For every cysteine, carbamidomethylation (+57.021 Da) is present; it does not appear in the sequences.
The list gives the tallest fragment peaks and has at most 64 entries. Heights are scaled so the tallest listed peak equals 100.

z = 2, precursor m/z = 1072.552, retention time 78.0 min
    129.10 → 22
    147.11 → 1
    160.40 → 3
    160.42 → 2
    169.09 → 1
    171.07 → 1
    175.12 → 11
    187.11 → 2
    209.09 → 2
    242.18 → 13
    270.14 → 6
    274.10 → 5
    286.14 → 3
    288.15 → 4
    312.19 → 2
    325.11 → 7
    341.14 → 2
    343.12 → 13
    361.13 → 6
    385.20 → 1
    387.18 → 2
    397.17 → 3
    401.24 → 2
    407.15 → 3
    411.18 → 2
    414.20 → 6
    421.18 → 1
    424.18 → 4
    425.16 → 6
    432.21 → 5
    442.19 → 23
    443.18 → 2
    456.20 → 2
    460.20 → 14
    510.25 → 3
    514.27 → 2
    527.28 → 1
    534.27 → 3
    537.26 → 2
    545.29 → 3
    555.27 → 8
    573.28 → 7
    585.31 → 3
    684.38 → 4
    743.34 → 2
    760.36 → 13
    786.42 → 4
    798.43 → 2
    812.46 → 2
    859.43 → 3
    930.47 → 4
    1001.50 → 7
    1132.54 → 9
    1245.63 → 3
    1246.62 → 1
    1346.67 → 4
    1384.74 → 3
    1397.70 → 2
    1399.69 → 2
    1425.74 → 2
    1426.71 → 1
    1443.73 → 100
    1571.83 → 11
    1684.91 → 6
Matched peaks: internal SV-H2O (169.09), y1 (175.12), internal SV (187.11), internal LK (242.18), internal TSV-H2O (270.14), b3 (274.10), internal TSV (288.15), b4-H2O (343.12), b4 (361.13), internal TSVL (401.24), y3 (421.18), a5 (432.21), b5-H2O (442.19), b5 (460.20), internal PTLMA (514.27), y4 (534.27), a6 (545.29), b6-H2O (555.27), b6 (573.28), internal PTLMAA (585.31), y6-NH3 (743.34), y6 (760.36), y14++ (786.42), b8 (798.43), y7 (859.43), y8 (930.47), y9 (1001.50), y10 (1132.54), y11 (1245.63), y12 (1346.67), b14 (1384.74), y13-NH3 (1426.71), y13 (1443.73), y14 (1571.83), y15 (1684.91)
Leading candidate: GDTSVLKPTLMAAVPEIMDR
Confidence: confident
Modifications: none; Explained intensity: 76%; Bond coverage: 15 of 19; From protein: Fatty acid CoA ligase Acsl3 (Acsl3, Q9CZW4); Residues: 370-389; Organism: Mus musculus; Residues the ladder does not order: G1-T3, P15-E16, M18-D19

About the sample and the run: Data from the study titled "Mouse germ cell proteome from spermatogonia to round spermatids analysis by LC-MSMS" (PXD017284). The sample originates from Mus musculus. Recorded for this sample: material: male germ cells; fraction: fraction 3. Proteins were proteolysed with trypsin. Instrument: Q Exactive HF; fragmentation: HCD.